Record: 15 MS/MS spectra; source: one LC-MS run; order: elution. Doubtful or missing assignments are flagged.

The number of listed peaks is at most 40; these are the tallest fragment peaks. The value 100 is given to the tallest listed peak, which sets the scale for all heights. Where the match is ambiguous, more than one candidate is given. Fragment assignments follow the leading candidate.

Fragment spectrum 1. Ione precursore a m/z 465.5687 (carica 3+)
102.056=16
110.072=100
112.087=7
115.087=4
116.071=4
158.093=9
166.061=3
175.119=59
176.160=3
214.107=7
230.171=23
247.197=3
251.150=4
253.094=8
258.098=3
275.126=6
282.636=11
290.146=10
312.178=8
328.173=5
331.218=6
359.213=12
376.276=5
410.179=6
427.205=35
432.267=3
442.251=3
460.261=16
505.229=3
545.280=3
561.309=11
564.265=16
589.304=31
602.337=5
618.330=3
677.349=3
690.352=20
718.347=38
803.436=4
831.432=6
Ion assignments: y1 175.119, y2 290.146, y3 427.205, y3^2 214.107, y4 564.265, y4^2 282.636, y5 677.349, b1 359.213, b2 460.261, b3 589.304, b4 718.347, b5 831.432, y1-NH3 158.093, y3-NH3 410.179, b2-H2O 442.251, a1 331.218, a2 432.267, a3 561.309, a4 690.352, a5 803.436, internal LH 251.150, internal HD 253.094, internal HH 275.126, imm. E 102.056, imm. H 110.072, imm. R-NH3 112.087, intact tag 230.171
Rank 1: (tmt)-ETEELHHDR (0.99)
Molecular formula: C55[13C]4H92N17[15N]O21; Backbone bonds with an ion: 8 of 8; Residues whose order the peaks leave open: none

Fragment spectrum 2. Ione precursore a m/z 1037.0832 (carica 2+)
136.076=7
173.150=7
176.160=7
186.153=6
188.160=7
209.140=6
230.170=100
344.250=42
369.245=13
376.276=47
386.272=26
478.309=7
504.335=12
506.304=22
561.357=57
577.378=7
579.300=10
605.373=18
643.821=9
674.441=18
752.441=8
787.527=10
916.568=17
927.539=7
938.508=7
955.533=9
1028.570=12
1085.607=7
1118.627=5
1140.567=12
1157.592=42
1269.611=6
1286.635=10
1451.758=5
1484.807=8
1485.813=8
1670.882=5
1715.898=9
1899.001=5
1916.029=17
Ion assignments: y1 376.276, y2 504.335, y3 561.357, y4 674.441, y5 787.527, y6 916.568, y8 1118.627, y11 1451.758, b1 386.272, b6 955.533, b8 1157.592, b8^2 579.300, b9 1286.635, b9^2 643.821, b2-NH3 506.304, b3-NH3 605.373, b4-NH3 752.441, b6-NH3 938.508, b8-NH3 1140.567, b9-NH3 1269.611, a6 927.539, prec-NH3^2 1028.570, intact tag 230.170
Rank 1: (tmt)-RHVFGESDELIGQK(tmt) (0.99)
Molecular formula: C86[13C]8H151N23[15N]2O27; Backbone bonds with an ion: 9 of 13; Residues whose order the peaks leave open: H2-V3, F4-E6, S7-D8

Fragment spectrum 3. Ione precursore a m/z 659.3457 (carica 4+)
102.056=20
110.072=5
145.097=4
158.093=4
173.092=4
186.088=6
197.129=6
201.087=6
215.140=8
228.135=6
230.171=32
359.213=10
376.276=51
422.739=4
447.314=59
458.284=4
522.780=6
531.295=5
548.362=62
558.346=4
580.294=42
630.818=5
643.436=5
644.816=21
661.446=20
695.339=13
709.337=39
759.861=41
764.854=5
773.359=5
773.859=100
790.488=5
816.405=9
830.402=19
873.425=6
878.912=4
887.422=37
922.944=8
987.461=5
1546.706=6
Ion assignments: y1 376.276, y2 447.314, y3 548.362, y4 661.446, y5 790.488, b1 359.213, b2 458.284, b5^2 422.739, b7^2 522.780, b8^2 580.294, b9^2 644.816, b10^2 709.337, b11 1546.706, b11^2 773.859, b12^2 830.402, b13^2 887.422, b14^2 922.944, b15^2 987.461, y4-H2O 643.436, b11-H2O^2 764.854, b13-NH3^2 878.912, internal TA-CO 145.097, internal NA-CO 158.093, internal TA 173.092, internal NA 186.088, internal LT-H2O 197.129, internal AE 201.087, internal LT 215.140, internal IN 228.135, imm. E 102.056, intact tag 230.171
Rank 1: (tmt)-EVTERAEDEEEINAELTAK(tmt) (0.99)
Molecular formula: C105[13C]8H186N26[15N]2O43; Backbone bonds with an ion: 15 of 18; Residues whose order the peaks leave open: T3-R5, A6-E7

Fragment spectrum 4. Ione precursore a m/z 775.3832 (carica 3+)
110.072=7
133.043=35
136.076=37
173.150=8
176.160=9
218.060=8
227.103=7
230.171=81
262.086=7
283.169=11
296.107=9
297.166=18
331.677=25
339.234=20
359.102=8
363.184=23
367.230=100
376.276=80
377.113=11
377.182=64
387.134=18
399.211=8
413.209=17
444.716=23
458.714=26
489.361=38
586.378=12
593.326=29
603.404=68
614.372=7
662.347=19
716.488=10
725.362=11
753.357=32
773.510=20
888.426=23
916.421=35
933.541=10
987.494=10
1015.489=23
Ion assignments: y1 376.276, y2 489.361, y3 603.404, y4 716.488, y5 773.510, y6 933.541, b1 367.230, b3 593.326, b3^2 297.166, b4 753.357, b4^2 377.182, b5 916.421, b5^2 458.714, b6 1015.489, y3-NH3 586.378, a1 339.234, a4 725.362, a5 888.426, a6 987.494, internal C(cam)G 218.060, internal PE 227.103, internal C(cam)T 262.086, internal C(cam)TD-H2O 359.102, internal C(cam)TD 377.113, internal PEC(cam) 387.134, imm. H 110.072, imm. C(cam) 133.043, imm. Y 136.076, intact tag 230.171
Rank 1: (tmt)-HPEC(cam)YVC(cam)TDC(cam)GINLK(tmt) (0.99)
Molecular formula: C93[13C]8H160N24[15N]2O30S3; Backbone bonds with an ion: 11 of 14; Residues whose order the peaks leave open: P2-E3, C7-D9

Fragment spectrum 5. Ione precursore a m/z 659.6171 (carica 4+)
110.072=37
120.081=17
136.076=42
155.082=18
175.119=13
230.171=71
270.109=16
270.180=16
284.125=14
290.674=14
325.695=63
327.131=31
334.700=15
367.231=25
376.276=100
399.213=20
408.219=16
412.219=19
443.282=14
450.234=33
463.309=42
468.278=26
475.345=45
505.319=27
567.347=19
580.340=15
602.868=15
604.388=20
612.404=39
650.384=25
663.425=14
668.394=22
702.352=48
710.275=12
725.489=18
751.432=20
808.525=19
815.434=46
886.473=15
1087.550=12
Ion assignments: y1 376.276, y2 475.345, y3 612.404, y4 725.489, b1 367.231, b2 468.278, b3 567.347, b4 668.394, b4^2 334.700, b5 815.434, b5^2 408.219, y5-CH4SO 808.525, b4-H2O 650.384, b4-H2O^2 325.695, b5-CH4SO 751.432, b5-H2O^2 399.213, internal PG 155.082, internal PGD 270.109, internal GPE 284.125, internal PGDG 327.131, imm. H 110.072, intact tag 230.171
Rank 1: (tmt)-HTVTM(ox)IPGDGIGPELM(ox)LHVK(tmt) (0.90)
Molecular formula: C111[13C]8H197N27[15N]2O33S2; Backbone bonds with an ion: 9 of 19; Residues whose order the peaks leave open: I6-M16

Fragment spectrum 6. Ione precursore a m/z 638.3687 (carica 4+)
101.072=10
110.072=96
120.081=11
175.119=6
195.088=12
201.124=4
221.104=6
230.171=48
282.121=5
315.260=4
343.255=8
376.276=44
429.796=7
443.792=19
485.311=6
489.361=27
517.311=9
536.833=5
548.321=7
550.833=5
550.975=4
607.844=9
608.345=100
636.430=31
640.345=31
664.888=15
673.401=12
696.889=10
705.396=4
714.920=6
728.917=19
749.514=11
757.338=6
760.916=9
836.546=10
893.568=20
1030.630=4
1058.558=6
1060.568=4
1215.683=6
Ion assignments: y1 376.276, y2 489.361, y3 636.430, y4 749.514, y5 836.546, y6 893.568, y7 1030.630, b1 343.255, b4^2 443.792, b5^2 517.311, b7^2 640.345, b8^2 696.889, b9^2 760.916, b7-CH4SO 1215.683, a1 315.260, internal HG 195.088, internal SL 201.124, internal HGS 282.121, imm. Q 101.072, imm. H 110.072, imm. F 120.081, intact tag 230.171
Rank 1: (tmt)-LK(tmt)GEM(ox)MDLQHGSLFLK(tmt) (0.90); alternatively (tmt)-LK(tmt)GEMM(ox)DLQHGSLFLK(tmt) (0.05)
These differ only in where the modification sits.
Molecular formula: C106[13C]12H195N24[15N]3O30S2; Backbone bonds with an ion: 12 of 15; Residues whose order the peaks leave open: K2-E4, M6-D7

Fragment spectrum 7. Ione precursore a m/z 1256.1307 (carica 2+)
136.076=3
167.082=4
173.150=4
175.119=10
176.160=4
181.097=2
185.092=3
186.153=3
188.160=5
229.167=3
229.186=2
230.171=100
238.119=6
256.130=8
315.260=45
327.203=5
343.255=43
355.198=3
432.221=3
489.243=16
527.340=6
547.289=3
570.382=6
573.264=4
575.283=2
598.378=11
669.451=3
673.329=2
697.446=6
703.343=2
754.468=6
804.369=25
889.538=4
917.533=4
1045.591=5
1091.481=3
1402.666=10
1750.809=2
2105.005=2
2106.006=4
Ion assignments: y1 175.119, y3 432.221, b1 343.255, b3 527.340, b4 598.378, b5 697.446, b6 754.468, b7 917.533, b8 1045.591, y7-CH4SO 804.369, y10-CH4SO 1091.481, y13-CH4SO 1402.666, y16-CH4SO 1750.809, y20-CH4SO 2105.005, a1 315.260, a4 570.382, a5 669.451, a7 889.538, internal PSA-H2O 238.119, internal PSA 256.130, internal PSAV 355.198, internal PSAVGY 575.283, imm. Y 136.076, intact tag 230.171, y20-CH4SO isotope 2106.006
Rank 1: (tmt)-IPSAVGYQPTLATDM(ox)GTMQER (0.50); alternatively (tmt)-IPSAVGYQPTLATDMGTM(ox)QER (0.40)
These differ only in where the modification sits.

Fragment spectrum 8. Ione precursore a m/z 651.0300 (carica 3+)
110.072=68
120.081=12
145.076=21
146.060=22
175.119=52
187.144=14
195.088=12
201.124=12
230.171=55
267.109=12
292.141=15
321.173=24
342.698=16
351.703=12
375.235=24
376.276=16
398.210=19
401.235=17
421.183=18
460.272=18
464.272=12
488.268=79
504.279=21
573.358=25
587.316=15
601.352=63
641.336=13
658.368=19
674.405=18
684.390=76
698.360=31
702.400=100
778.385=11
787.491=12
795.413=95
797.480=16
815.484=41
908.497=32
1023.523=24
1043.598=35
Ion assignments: y1 175.119, y3 375.235, y4 504.279, y5 641.336, y5^2 321.173, y6 698.360, y7 795.413, y7^2 398.210, y8 908.497, y9 1023.523, b2 401.235, b3 488.268, b4 601.352, b5 702.400, b6 815.484, b8 1043.598, y7-NH3 778.385, b5-H2O 684.390, b6-H2O 797.480, a3 460.272, a4 573.358, a5 674.405, a6 787.491, internal GH 195.088, internal SL 201.124, internal HE 267.109, internal PGH 292.141, internal PGHE 421.183, imm. H 110.072, intact tag 230.171
Rank 1: (tmt)-GNSLTLIDLPGHESLR (0.90)
Molecular formula: C82[13C]4H144N23[15N]O27; Backbone bonds with an ion: 13 of 15; Residues whose order the peaks leave open: G1-N2, S14-L15

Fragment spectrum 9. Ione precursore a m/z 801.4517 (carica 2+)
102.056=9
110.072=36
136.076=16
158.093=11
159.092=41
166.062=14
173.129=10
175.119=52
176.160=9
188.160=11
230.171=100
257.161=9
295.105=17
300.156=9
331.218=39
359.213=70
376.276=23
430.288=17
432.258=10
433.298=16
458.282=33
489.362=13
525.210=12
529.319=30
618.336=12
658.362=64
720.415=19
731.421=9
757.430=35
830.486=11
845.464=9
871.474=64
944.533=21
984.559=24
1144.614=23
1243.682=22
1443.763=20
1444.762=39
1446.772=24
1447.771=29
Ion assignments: y1 175.119, y4 432.258, y5 618.336, y6 731.421, y7 845.464, y8 944.533, y10 1144.614, y11 1243.682, b1 359.213, b2 458.282, b3 529.319, b4 658.362, b5 757.430, b6 871.474, b7 984.559, y1-NH3 158.093, y2-NH3 257.161, a1 331.218, a2 430.288, internal VAE 300.156, imm. E 102.056, imm. W 159.092, intact tag 230.171
Rank 1: (tmt)-EVAEVNLWGTVR (0.99)
Molecular formula: C69[13C]4H117N18[15N]O21; Backbone bonds with an ion: 9 of 11; Residues whose order the peaks leave open: G9-V11

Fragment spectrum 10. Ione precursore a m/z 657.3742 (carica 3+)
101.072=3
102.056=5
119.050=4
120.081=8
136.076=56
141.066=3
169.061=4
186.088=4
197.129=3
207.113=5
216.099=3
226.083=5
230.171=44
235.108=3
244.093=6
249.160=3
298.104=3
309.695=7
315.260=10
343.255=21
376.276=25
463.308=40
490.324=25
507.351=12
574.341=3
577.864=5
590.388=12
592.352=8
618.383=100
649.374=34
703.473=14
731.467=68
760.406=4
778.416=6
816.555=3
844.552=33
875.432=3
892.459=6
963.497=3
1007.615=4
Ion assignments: y1 376.276, y2 463.308, y3 592.352, y4 649.374, y5 778.416, y6 892.459, y7 963.497, b1 343.255, b2 490.324, b3 618.383, b4 731.467, b5 844.552, b6 1007.615, y3-H2O 574.341, y5-H2O 760.406, y6-NH3 875.432, a1 315.260, a3 590.388, a4 703.473, a5 816.555, internal AN 186.088, internal YA-CO 207.113, internal NE-CO 216.099, internal NE-H2O 226.083, internal YA 235.108, internal NE 244.093, imm. Q 101.072, imm. E 102.056, imm. F 120.081, imm. Y 136.076, intact tag 230.171
Rank 1: (tmt)-IFQILYANEGESK(tmt) (0.99)
Molecular formula: C85[13C]8H146N18[15N]2O26; Backbone bonds with an ion: 12 of 12; Residues whose order the peaks leave open: none

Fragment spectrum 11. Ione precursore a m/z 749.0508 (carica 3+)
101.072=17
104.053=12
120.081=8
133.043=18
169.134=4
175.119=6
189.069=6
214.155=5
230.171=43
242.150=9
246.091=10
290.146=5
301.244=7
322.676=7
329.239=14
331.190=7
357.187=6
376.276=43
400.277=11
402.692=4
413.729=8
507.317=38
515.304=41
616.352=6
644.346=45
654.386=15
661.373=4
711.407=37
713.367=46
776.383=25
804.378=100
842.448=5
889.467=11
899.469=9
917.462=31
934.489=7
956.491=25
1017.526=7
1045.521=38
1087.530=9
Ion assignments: y1 376.276, y2 507.317, y3 654.386, y4 711.407, y5 842.448, y6 899.469, y7 956.491, y8 1087.530, b1 329.239, b2 400.277, b3 515.304, b4 644.346, b5 804.378, b6 917.462, b7 1045.521, a1 301.244, a4 616.352, a5 776.383, a6 889.467, a7 1017.526, internal MG 189.069, internal IQ-CO 214.155, internal IQ 242.150, internal MGG 246.091, imm. Q 101.072, imm. M 104.053, imm. F 120.081, imm. C(cam) 133.043, intact tag 230.171
Rank 1: (tmt)-VADEC(cam)IQIMGGMGFMK(tmt) (0.99)
Molecular formula: C91[13C]8H163N21[15N]2O27S4; Backbone bonds with an ion: 15 of 15; Residues whose order the peaks leave open: none

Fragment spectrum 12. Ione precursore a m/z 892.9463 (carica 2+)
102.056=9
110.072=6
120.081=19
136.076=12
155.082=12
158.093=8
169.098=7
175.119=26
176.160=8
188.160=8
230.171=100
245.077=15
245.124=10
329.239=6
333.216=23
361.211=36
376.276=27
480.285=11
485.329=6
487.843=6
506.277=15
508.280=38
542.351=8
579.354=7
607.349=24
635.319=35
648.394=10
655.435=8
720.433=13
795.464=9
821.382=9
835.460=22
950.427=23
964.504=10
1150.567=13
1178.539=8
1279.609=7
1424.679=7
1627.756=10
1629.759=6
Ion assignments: y1 175.119, y4 506.277, y5 635.319, y7 821.382, y8 950.427, y10 1178.539, y12 1424.679, b1 361.211, b2 508.280, b3 607.349, b4 720.433, b5 835.460, b6 964.504, b8 1150.567, b9 1279.609, y1-NH3 158.093, y2-NH3 245.124, a1 333.216, a2 480.285, a3 579.354, internal DE 245.077, imm. E 102.056, imm. F 120.081, intact tag 230.171
Rank 1: (tmt)-MFVLDEADEMLSR (0.99)
Molecular formula: C74[13C]4H126N17[15N]O25S2; Backbone bonds with an ion: 9 of 12; Residues whose order the peaks leave open: A7-D8, M10-S12

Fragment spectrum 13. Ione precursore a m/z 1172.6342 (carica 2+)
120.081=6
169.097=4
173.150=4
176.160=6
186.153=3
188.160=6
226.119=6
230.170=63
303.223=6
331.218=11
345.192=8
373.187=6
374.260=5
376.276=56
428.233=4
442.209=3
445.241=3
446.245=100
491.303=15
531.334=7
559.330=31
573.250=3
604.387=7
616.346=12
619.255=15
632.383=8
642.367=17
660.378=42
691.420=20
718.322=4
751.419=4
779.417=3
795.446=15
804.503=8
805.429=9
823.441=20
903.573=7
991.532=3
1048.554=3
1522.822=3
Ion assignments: y1 376.276, y2 491.303, y3 604.387, y4 691.420, y5 804.503, y6 903.573, b1 331.218, b2 446.245, b3 559.330, b4 660.378, b5 823.441, b7 991.532, b8 1048.554, b2-H2O 428.233, b4-H2O 642.367, b5-H2O 805.429, a1 303.223, a3 531.334, a4 632.383, a5 795.446, internal PA 169.097, internal PAG 226.119, internal PAGF 373.187, internal PAGFMD 619.255, imm. F 120.081, intact tag 230.170
Rank 1: (tmt)-TDITYPAGFMDVISIDK(tmt) (0.99)
Molecular formula: C101[13C]8H172N20[15N]2O32S; Backbone bonds with an ion: 13 of 16; Residues whose order the peaks leave open: P6-A7, F9-D11

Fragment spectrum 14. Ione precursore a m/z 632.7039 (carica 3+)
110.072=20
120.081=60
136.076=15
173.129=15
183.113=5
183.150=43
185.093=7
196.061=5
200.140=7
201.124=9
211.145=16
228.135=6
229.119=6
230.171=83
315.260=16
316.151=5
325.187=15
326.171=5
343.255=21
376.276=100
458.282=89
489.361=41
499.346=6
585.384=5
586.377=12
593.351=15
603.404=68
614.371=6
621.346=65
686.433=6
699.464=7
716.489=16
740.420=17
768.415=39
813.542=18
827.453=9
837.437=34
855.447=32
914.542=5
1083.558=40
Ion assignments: y1 376.276, y2 489.361, y3 603.404, y4 716.489, y5 813.542, b1 343.255, b2 458.282, b3 621.346, b4 768.415, b5 855.447, b7 1083.558, y3-NH3 586.377, y4-NH3 699.464, b5-H2O 837.437, a1 315.260, a3 593.351, a4 740.420, a5 827.453, internal SL-CO 173.129, internal SL-H2O 183.113, internal PL-CO 183.150, internal LN-CO 200.140, internal SL 201.124, internal PL 211.145, internal LN 228.135, internal LD 229.119, internal SLD 316.151, internal PLN 325.187, internal LDP 326.171, imm. F 120.081, imm. Y 136.076, intact tag 230.171
Rank 1: (tmt)-IDYFSLDPLNIK(tmt) (0.99)
Molecular formula: C84[13C]8H144N16[15N]2O24; Backbone bonds with an ion: 10 of 11; Residues whose order the peaks leave open: L6-D7

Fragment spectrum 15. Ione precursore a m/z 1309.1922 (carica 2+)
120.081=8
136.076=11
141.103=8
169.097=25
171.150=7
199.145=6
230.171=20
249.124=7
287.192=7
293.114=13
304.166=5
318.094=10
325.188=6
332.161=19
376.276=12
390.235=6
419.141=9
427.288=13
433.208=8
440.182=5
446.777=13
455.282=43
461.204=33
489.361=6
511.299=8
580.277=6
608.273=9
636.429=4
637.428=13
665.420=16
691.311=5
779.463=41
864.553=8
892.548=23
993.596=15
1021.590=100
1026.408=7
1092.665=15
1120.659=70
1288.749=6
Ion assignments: b1 287.192, b3 455.282, b5 665.420, b6 779.463, b7 892.548, b8 1021.590, b9 1120.659, b11 1288.749, a3 427.288, a5 637.428, a7 864.553, a8 993.596, a9 1092.665, internal PA-CO 141.103, internal PA 169.097, internal VV-CO 171.150, internal VV 199.145, internal FT 249.124, internal YE 293.114, internal SDD 318.094, internal PLN 325.188, internal PAY 332.161, internal TSDD 419.141, internal YEF 440.182, internal PAYE 461.204, internal PAYEF 608.273, imm. F 120.081, imm. Y 136.076, intact tag 230.171
Rank 1: (tmt)-GPAPLNLEVPAYEFTSDDVVVVG (0.90)
Molecular formula: C117[13C]4H186N25[15N]O38; Backbone bonds with an ion: 8 of 22; Residues whose order the peaks leave open: P2-A3, P4-L5, P10-A11, Y12-G23

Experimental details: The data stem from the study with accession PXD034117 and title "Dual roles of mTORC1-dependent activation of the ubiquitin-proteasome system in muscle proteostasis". The sample was prepared from Mus musculus. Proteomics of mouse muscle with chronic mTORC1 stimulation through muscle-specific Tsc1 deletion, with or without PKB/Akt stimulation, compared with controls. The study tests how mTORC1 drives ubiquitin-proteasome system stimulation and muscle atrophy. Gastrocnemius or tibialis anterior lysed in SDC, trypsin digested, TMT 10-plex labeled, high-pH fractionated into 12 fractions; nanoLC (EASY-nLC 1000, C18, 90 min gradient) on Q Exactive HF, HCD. Enzyme used for proteolysis: trypsin. Instrument | Q Exactive HF.